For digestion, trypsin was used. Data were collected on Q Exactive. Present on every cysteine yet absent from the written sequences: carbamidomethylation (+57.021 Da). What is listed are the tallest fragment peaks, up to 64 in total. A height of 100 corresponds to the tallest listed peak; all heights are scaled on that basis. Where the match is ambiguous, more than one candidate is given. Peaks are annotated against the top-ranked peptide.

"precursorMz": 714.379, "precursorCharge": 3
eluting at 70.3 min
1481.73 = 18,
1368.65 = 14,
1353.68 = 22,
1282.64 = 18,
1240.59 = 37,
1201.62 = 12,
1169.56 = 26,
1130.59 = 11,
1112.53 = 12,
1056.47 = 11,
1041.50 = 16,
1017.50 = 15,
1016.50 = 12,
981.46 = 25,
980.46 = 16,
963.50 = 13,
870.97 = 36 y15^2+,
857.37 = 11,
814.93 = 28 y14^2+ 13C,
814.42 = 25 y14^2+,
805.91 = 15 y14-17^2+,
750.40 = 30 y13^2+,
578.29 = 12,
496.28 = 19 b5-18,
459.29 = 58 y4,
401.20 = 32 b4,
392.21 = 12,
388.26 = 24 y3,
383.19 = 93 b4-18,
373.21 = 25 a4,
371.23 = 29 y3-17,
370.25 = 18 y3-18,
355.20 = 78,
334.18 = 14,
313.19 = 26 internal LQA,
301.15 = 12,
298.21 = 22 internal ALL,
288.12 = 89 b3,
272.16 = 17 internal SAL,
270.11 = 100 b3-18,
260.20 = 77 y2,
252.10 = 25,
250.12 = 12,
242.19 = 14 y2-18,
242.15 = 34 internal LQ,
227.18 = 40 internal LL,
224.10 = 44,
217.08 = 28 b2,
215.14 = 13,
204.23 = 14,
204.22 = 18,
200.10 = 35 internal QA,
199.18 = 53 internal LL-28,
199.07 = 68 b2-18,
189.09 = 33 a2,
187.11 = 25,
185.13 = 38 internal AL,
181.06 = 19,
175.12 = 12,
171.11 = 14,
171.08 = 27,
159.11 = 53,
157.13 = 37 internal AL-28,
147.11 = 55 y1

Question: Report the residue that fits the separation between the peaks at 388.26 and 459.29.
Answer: The step is 71.03; alanine (A) has residue mass 71.04 and matches it.

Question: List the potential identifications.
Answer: ESALLQANQEREEAIAQLK, 0.99

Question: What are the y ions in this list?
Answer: y1, y2, y3, y4, y13, y14 and y15.

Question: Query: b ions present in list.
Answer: b2, b3 and b4.